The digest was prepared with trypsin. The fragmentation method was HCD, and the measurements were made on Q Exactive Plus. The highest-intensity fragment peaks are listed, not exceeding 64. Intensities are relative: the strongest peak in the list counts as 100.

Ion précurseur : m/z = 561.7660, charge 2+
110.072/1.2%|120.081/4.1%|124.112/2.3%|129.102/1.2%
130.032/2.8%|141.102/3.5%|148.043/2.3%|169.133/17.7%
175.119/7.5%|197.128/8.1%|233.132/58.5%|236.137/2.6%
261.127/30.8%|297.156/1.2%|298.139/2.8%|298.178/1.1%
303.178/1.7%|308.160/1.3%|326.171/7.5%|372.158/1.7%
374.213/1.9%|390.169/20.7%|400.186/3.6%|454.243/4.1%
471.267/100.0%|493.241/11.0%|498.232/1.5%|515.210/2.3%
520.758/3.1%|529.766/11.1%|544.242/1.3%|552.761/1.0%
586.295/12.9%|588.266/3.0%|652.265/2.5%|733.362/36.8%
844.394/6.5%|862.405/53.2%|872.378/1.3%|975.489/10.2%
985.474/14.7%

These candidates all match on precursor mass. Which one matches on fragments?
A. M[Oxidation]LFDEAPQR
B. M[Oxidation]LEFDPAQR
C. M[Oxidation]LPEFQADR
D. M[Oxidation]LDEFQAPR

Pick B, M[Oxidation]LEFDPAQR. The matched b and y ions number 8 for A, 12 for B, 4 for C and 7 for D.

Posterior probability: 99%
Annotated peaks: imm F at 120.08 | y1 at 175.12 | b2-CH4SO at 197.13 | a2 at 233.13 | y4++ at 236.14 | b2 at 261.13 | internal PAQ at 297.16 | y2 at 303.18 | b3-CH4SO at 326.17 | b3-H2O at 372.16 | y3 at 374.21 | b3 at 390.17 | y4-NH3 at 454.24 | y4 at 471.27 | precursor-CH4SO++ at 529.77 | precursor-H2O++ at 552.76 | y5 at 586.30 | b5-CH4SO at 588.27 | b5 at 652.27 | y6 at 733.36 | y7-H2O at 844.39 | y7 at 862.41 | y8 at 975.49